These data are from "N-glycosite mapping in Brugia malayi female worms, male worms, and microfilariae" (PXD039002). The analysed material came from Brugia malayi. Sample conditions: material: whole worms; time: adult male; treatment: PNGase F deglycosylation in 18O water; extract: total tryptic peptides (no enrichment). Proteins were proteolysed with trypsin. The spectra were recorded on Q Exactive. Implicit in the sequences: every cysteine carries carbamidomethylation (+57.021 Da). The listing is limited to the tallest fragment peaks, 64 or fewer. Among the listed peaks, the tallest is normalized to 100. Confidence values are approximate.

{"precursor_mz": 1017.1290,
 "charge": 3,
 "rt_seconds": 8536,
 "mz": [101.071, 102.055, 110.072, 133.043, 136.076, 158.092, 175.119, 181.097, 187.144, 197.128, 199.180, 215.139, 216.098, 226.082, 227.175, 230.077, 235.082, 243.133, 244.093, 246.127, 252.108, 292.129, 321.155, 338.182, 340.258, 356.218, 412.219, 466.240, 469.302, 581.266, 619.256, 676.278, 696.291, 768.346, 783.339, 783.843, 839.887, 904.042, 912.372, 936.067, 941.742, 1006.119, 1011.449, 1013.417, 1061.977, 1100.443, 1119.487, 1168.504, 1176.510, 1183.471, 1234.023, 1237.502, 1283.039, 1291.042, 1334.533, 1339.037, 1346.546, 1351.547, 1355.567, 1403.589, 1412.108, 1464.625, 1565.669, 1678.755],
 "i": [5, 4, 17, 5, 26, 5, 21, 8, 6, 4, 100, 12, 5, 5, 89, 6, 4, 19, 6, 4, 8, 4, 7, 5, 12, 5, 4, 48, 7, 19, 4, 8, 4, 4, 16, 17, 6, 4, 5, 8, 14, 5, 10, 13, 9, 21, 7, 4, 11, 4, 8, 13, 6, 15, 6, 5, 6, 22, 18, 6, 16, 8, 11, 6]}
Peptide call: IIIENDNDGNCLLTINHSTESDDGAYR, confident, 99%
Mods: only the fixed ones | Bond coverage: 20 of 26 | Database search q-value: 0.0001 | Measured neutral mass: 3048.365 Da
Ion assignments:
immonium E	102.055
immonium H	110.072
immonium C(cam)	133.043
immonium Y	136.076
y1-NH3	158.092
y1	175.119
internal LT-CO	187.144
internal LT-H2O	197.128
a2	199.180
internal LT	215.139
internal EN-CO	216.098
internal EN-H2O	226.082
b2	227.175
internal ND	230.077
internal IE	243.133
internal EN	244.093
internal NH	252.108
internal GAY	292.129
y2-NH3	321.155
y2	338.182
b3	340.258
internal IIE	356.218
y4	466.240
b4	469.302
y5	581.266
y11++	619.256
y12++	676.278
y6	696.291
y15++	839.887
y24+++	904.042
y8	912.372
y25+++	941.742
prec-NH3+++	1011.449
y9	1013.417
y19++	1061.977
y10	1100.443
y20++	1119.487
y21++	1176.510
y22++	1234.023
y11	1237.502
y23++	1291.042
y12-NH3	1334.533
y12	1351.547
y24++	1355.567
y25-NH3++	1403.589
y25++	1412.108
y13	1464.625
y14	1565.669
y15	1678.755